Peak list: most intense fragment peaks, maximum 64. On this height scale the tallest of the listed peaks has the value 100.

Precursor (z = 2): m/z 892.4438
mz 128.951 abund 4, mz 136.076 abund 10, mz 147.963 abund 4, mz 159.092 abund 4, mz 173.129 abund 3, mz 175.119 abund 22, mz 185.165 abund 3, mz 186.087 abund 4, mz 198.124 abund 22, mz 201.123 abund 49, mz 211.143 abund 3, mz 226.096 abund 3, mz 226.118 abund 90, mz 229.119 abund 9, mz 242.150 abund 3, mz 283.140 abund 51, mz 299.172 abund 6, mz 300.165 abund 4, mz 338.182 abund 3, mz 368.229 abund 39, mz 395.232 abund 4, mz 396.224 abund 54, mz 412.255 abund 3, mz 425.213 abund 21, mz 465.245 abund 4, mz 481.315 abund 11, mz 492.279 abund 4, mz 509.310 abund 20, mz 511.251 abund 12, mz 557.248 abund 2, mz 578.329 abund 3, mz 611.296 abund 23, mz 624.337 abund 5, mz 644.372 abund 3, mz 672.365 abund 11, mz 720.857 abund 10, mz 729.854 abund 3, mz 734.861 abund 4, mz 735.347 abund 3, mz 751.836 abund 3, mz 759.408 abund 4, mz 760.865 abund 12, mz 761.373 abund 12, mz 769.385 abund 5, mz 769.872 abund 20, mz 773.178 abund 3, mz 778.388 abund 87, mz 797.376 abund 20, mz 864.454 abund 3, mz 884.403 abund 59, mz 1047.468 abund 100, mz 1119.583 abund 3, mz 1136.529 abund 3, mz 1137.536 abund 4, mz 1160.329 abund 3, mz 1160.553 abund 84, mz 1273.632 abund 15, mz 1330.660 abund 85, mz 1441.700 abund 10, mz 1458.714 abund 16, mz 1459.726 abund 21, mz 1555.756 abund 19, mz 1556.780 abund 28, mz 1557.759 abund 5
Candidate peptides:
1. DIPQGLLYSWWSYR (0.99)
PTMs: none
Monoisotopic mass: 1782.8730 Da
Precursor error: +0.1 ppm
Protein: Exodeoxyribonuclease III Xth (Pden_2372, A1B4L8)
Position in protein: 195-208
Measured neutral mass: 1782.873 Da
Order not shown by the fragments: D1-I2
Fragment assignments:
* 136.076 = immonium Y
* 159.092 = immonium W
* 175.119 = y1
* 186.087 = int(QG)
* 198.124 = int(PQ-CO)
* 201.123 = a2
* 211.143 = int(IP)
* 226.118 = int(PQ)
* 229.119 = b2
* 283.140 = int(PQG)
* 299.172 = int(QGL)
* 338.182 = y2
* 396.224 = int(IPQG)
* 412.255 = int(QGLL)
* 425.213 = y3
* 509.310 = int(PQGLL)
* 511.251 = b5
* 611.296 = y4
* 624.337 = b6
* 720.857 = y11-H2O++
* 729.854 = y11++
* 769.385 = y12-H2O++
* 769.872 = y12-NH3++
* 778.388 = y12++
* 797.376 = y5
* 884.403 = y6
* 1047.468 = y7
* 1160.553 = y8
* 1273.632 = y9
* 1330.660 = y10
* 1441.700 = y11-NH3
* 1458.714 = y11
* 1459.726 = y11 isotope
* 1555.756 = y12

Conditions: Organism of origin: Paracoccus denitrificans SD1. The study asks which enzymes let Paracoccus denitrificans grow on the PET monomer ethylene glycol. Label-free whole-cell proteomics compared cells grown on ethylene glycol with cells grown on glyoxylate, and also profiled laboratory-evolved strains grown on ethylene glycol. Conditions of this sample: material: cells. The protein sample was treated with trypsin for digestion. Run on Orbitrap Exploris 480, fragmented with HCD.